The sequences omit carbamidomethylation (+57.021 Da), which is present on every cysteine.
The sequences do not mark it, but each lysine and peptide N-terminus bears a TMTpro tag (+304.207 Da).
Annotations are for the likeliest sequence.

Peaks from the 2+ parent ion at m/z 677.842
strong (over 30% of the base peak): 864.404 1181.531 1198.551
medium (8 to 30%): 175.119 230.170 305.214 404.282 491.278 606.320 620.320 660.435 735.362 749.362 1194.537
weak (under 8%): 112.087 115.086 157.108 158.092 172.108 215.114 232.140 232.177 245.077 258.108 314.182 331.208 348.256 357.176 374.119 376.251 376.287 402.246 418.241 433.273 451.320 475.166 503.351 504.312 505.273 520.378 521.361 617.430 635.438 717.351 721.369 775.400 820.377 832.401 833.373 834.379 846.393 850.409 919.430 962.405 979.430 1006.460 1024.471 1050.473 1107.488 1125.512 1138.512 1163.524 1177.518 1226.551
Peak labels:
y1: 175.119
y2: 232.140
y3: 331.208
y4: 418.241
y5: 505.273
y6: 606.320
y7: 735.362
y8: 864.404
y9: 979.430
b1: 376.251
b2: 491.278
b3: 620.320
b4: 749.362
b5: 850.409
b7: 1024.471
y1-H2O: 157.108
y1-NH3: 158.092
y2-NH3: 215.114
y3-NH3: 314.182
y7-H2O: 717.351
y8-H2O: 846.393
y9-NH3: 962.405
b5-H2O: 832.401
b6-H2O: 919.430
b7-H2O: 1006.460
a1: 348.256
a4: 721.369
int. DEE: 374.119
int. DEET: 475.166
imm R-NH3: 112.087
cleaved tag: 305.214
Rank 1: ADEETSSVGR [99%]
PTMs: only the fixed ones
Formula: C48[13C]7H92N14[15N]2O23
Calculated monoisotopic mass: 1353.6697 Da
Intensity explained: 41%
Bonds covered: 9 of 9
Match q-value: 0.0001
Protein: 5-azacytidine-induced protein 2 (Azi2, Q9QYP6)
Location: 78-87
Observed mass: 1353.669 Da

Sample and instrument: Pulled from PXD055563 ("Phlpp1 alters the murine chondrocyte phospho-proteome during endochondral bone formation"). Species: Mus musculus. Recorded for this sample: material: chondrocytes; extract: total protein (unenriched); fraction: 04. The digesting enzyme was trypsin. The instrument in this experiment was Orbitrap Fusion Lumos.